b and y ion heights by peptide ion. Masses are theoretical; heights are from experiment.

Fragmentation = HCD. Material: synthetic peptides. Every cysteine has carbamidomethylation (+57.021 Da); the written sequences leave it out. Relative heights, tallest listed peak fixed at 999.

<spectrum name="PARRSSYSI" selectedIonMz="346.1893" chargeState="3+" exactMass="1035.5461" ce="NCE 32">
<data>
<Peak mz="132.102" intensity="666" ann="y1"/>
<Peak mz="169.097" intensity="67" ann="b2"/>
<Peak mz="219.134" intensity="166" ann="y2"/>
<Peak mz="241.153" intensity="133" ann="b4^2"/>
<Peak mz="284.669" intensity="166" ann="b5^2"/>
<Peak mz="328.185" intensity="999" ann="b6^2"/>
<Peak mz="409.717" intensity="633" ann="b7^2"/>
<Peak mz="453.233" intensity="566" ann="b8^2"/>
<Peak mz="655.363" intensity="67" ann="b6"/>
<Peak mz="818.427" intensity="67" ann="b7"/>
</data>
</spectrum>

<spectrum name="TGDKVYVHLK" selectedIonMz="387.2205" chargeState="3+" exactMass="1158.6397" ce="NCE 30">
<data>
<Peak mz="147.113" intensity="330" ann="y1"/>
<Peak mz="159.076" intensity="160" ann="b2"/>
<Peak mz="199.132" intensity="100" ann="y3^2"/>
<Peak mz="260.197" intensity="509" ann="y2"/>
<Peak mz="382.203" intensity="140" ann="b7^2"/>
<Peak mz="397.256" intensity="679" ann="y3"/>
<Peak mz="402.198" intensity="120" ann="b4"/>
<Peak mz="443.779" intensity="360" ann="y7^2"/>
<Peak mz="496.324" intensity="529" ann="y4"/>
<Peak mz="501.267" intensity="240" ann="b5"/>
<Peak mz="529.803" intensity="699" ann="y9^2"/>
<Peak mz="659.388" intensity="999" ann="y5"/>
<Peak mz="664.330" intensity="150" ann="b6"/>
<Peak mz="758.456" intensity="589" ann="y6"/>
<Peak mz="763.398" intensity="120" ann="b7"/>
</data>
</spectrum>

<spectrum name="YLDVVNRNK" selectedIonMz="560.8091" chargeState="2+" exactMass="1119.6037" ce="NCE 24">
<data>
<Peak mz="147.113" intensity="20" ann="y1"/>
<Peak mz="261.156" intensity="20" ann="y2"/>
<Peak mz="277.155" intensity="360" ann="b2"/>
<Peak mz="365.222" intensity="70" ann="y6^2"/>
<Peak mz="392.182" intensity="460" ann="b3"/>
<Peak mz="417.257" intensity="30" ann="y3"/>
<Peak mz="422.735" intensity="410" ann="y7^2"/>
<Peak mz="479.277" intensity="270" ann="y8^2"/>
<Peak mz="491.250" intensity="160" ann="b4"/>
<Peak mz="531.300" intensity="260" ann="y4"/>
<Peak mz="590.318" intensity="60" ann="b5"/>
<Peak mz="630.368" intensity="500" ann="y5"/>
<Peak mz="729.437" intensity="240" ann="y6"/>
<Peak mz="844.464" intensity="999" ann="y7"/>
<Peak mz="860.462" intensity="40" ann="b7"/>
<Peak mz="957.548" intensity="80" ann="y8"/>
<Peak mz="974.505" intensity="90" ann="b8"/>
</data>
</spectrum>